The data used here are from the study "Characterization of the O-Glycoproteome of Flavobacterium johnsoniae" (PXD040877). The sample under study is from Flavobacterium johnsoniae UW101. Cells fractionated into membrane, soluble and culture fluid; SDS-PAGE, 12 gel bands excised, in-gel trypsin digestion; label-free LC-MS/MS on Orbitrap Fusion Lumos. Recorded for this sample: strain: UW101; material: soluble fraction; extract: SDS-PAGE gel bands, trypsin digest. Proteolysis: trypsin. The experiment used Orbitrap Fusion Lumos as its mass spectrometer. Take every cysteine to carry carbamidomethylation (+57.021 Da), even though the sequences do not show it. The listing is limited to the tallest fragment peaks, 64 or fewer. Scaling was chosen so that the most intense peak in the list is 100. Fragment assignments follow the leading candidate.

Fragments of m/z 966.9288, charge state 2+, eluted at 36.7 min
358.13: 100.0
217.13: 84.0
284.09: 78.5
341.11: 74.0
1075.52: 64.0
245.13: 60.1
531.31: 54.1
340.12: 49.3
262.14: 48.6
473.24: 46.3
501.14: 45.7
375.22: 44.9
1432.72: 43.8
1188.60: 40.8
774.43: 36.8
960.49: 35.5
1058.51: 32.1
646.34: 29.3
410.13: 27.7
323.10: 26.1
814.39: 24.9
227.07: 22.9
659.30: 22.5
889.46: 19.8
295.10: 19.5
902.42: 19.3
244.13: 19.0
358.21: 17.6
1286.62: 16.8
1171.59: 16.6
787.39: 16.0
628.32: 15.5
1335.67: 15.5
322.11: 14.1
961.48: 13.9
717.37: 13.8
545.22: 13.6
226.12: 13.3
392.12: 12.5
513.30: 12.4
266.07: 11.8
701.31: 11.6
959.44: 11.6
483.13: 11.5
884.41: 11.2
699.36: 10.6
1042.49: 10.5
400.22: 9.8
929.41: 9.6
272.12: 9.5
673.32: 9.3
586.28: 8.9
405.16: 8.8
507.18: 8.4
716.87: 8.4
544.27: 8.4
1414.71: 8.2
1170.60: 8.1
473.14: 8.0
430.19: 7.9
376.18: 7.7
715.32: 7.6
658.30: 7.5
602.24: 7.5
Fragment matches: y2+ 262.14 | y3+ 375.22 | y5+ 531.31 | y6+ 646.34 | y7+ 774.43 | y8+ 889.46 | y9+ 960.49 | y10+ 1075.52 | y11+ 1188.60 | y12+ 1335.67 | y13+ 1432.72 | y13++ 716.87 | b2+ 227.07 | b3+ 284.09 | b4+ 341.11 | b5+ 501.14 | y2-H2O+ 244.13 | y5-H2O+ 513.30 | y6-H2O+ 628.32 | y11-H2O+ 1170.60 | y13-H2O+ 1414.71 | b3-H2O+ 266.07 | b4-H2O+ 323.10 | b5-H2O+ 483.13 | a5+ 473.14 | PF-CO internal 217.13 | PF internal 245.13 | DGV internal 272.12 | PFL internal 358.21 | FLD internal 376.18 | KDGV internal 400.22 | CPF internal 405.16 | DADK internal 430.19 | PFLD internal 473.24 | PFLDA internal 544.27 | PFLDAD internal 659.30 | y13++ isotope 717.37
Proposed peptide: EN(-nh3)GGCPFLDADKDGVLDK (75%)
Measured neutral mass: 1931.843 Da